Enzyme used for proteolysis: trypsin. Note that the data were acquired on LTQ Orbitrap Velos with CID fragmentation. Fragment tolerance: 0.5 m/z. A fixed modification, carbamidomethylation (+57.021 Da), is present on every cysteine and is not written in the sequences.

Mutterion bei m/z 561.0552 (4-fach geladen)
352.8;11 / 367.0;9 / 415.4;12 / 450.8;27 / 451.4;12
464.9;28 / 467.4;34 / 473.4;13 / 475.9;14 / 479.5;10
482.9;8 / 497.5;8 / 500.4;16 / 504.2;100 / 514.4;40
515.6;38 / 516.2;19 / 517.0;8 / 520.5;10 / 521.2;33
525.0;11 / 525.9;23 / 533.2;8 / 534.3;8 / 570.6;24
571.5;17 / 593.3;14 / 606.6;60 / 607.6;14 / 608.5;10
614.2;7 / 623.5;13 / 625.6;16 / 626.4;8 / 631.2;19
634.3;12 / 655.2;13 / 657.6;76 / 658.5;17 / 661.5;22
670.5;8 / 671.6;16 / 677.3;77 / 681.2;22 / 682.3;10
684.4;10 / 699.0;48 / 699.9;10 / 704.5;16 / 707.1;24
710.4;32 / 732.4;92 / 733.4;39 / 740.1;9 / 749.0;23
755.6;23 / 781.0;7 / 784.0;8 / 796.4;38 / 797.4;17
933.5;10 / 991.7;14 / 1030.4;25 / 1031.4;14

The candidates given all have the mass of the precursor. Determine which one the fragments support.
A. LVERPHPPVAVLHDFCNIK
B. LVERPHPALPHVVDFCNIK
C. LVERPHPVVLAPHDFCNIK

Answer C: LVERPHPVVLAPHDFCNIK.

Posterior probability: 99%
Annotation: y4 534.3, y5 681.2, y6 796.4, y7 933.5, y7(2+) 467.4, y8 1030.4, y11(2+) 657.6, y12(2+) 707.1, y13(2+) 755.6, y13(3+) 504.2, y16(3+) 634.3, y17(3+) 677.3, y18(3+) 710.4, b6 732.4, b7(2+) 415.4, b8(2+) 464.9, b9(2+) 514.4, b11(2+) 606.6, b12(2+) 655.2, b13(3+) 482.9, b14(2+) 781.0, b14(3+) 521.2, b17(2+) 991.7, y4-H2O or y8(2+) 516.2, y5 iso1 682.3, b6 iso1 733.4, y6 iso1 797.4, y8 iso1 1031.4